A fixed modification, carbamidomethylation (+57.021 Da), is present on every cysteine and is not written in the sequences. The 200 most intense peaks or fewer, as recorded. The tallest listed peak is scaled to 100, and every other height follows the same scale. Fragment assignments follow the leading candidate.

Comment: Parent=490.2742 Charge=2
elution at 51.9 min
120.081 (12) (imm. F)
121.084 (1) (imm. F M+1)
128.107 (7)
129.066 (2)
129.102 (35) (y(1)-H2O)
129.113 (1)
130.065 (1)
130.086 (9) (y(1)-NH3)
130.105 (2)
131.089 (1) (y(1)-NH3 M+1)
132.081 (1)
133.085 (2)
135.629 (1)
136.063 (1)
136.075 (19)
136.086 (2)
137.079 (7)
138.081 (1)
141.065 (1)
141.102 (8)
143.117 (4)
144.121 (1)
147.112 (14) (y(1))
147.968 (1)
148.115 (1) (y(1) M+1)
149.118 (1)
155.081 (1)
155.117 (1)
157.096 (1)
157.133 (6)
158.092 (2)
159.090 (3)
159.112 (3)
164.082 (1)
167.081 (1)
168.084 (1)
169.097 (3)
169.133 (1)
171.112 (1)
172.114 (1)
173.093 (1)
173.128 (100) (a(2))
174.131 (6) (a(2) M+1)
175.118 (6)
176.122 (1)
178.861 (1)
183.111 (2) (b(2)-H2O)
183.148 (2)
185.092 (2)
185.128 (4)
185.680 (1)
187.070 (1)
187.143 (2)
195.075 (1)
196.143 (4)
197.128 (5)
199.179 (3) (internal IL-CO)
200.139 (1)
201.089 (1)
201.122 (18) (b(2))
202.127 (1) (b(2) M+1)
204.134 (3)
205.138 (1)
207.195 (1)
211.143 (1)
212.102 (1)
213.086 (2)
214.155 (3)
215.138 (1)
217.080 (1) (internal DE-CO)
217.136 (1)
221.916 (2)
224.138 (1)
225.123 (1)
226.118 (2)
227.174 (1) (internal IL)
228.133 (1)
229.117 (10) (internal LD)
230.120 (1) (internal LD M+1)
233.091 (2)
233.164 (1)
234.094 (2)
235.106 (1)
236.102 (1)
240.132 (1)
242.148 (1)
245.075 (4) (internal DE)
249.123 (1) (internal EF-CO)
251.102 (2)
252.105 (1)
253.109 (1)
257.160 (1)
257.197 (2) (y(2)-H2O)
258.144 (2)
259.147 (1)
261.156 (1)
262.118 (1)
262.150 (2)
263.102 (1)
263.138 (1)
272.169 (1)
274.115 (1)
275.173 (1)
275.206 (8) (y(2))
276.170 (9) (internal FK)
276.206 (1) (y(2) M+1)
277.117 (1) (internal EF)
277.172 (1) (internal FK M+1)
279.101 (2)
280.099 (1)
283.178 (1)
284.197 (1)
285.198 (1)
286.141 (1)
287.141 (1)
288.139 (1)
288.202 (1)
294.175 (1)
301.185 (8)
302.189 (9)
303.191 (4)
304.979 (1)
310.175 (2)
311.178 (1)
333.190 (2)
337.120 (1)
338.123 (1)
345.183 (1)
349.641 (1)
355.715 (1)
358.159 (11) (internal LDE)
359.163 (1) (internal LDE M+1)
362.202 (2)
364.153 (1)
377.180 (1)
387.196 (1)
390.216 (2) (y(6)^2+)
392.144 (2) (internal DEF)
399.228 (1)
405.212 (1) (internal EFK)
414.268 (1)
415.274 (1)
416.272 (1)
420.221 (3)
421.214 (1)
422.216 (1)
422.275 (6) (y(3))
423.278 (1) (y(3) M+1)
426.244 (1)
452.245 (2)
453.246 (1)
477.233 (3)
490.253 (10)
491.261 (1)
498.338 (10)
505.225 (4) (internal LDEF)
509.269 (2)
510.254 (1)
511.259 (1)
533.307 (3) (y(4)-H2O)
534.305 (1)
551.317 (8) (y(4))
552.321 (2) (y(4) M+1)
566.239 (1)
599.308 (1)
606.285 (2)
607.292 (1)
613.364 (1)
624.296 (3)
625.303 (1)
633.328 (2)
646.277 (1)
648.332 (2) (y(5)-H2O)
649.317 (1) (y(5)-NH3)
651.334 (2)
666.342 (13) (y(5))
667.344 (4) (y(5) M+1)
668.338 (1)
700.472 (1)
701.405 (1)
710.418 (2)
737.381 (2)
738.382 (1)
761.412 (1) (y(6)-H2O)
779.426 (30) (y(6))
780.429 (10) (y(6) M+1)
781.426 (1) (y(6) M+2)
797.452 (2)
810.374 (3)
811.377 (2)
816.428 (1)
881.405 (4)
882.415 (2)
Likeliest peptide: SILDEFKK, probability 99%
Chemical formula: C45H74N10O14 | Calculated monoisotopic mass: 978.5386 Da | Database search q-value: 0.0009 | Taxon: Mus musculus | Residues whose order the peaks leave open: S1-I2

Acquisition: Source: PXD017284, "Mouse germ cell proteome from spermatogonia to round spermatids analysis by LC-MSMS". Taxonomy: Mus musculus. Sample details: material: male germ cells; fraction: fraction 2. The peptides come from proteins digested with trypsin. The instrument in this experiment was Q Exactive HF; ions were fragmented by HCD.